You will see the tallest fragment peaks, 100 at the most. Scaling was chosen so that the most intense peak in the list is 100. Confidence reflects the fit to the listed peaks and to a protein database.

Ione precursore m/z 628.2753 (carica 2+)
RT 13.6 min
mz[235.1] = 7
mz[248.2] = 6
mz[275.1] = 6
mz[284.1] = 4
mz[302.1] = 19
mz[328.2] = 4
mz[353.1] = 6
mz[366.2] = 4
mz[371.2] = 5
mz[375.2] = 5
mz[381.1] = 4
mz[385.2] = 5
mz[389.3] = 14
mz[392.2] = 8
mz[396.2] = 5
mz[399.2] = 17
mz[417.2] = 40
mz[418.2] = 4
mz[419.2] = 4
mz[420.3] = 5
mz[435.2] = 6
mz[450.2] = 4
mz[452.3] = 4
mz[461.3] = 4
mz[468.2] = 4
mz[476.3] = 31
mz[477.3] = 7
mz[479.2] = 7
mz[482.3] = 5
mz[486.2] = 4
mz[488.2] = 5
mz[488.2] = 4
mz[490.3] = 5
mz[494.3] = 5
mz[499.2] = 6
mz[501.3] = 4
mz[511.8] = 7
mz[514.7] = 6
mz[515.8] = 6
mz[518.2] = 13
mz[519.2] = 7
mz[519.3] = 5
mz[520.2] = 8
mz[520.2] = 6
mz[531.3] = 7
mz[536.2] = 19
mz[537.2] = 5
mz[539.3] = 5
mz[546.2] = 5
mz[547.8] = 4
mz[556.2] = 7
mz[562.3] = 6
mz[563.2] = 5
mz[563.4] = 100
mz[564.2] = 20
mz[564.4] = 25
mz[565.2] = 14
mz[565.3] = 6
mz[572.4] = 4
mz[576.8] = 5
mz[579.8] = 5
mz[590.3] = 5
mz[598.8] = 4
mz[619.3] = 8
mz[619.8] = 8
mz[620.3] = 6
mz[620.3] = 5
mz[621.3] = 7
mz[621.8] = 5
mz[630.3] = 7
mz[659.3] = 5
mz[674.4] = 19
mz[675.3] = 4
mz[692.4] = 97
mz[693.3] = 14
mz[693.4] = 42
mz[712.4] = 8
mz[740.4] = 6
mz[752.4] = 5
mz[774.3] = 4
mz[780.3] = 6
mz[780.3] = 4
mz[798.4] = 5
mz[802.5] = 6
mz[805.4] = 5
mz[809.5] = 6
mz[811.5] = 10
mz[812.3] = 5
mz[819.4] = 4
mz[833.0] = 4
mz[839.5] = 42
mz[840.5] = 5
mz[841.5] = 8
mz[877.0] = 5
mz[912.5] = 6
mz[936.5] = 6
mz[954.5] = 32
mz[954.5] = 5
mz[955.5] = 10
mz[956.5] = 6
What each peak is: y3 389.3; y4 476.3; y5 563.4; y6 692.4; y7 839.5; y8 954.5; b3 302.1; b4 417.2; b5 564.2; b6 693.3; b7 780.3; y6-H2O 674.4; y8-H2O 936.5; b3-H2O 284.1; b4-H2O 399.2; a5 536.2; b4 13C 418.2; y4 13C 477.3; y7 13C 840.5
Top hit: DGEDFESSLTR [near certain]
Modifications: none | Chemical formula: C51H78N14O23 | Calculated monoisotopic mass: 1254.5364 Da | Mass error: -0.3 ppm | Share of listed intensity explained: 49% | Bonds covered: 6 of 10 | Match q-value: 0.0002 | Neutral mass: 1254.536 Da | Specificity: one end was not made by the enzyme

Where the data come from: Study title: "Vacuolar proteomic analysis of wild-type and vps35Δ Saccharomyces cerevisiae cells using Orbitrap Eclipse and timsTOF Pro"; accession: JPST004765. The specimen is from Saccharomyces cerevisiae. Recorded for this sample: strain: BY4741; material: isolated vacuoles; genotype: wild type; time: stationary phase. The peptides result from digestion with trypsin. The fragment scans are low resolution (about ±0.5 m/z).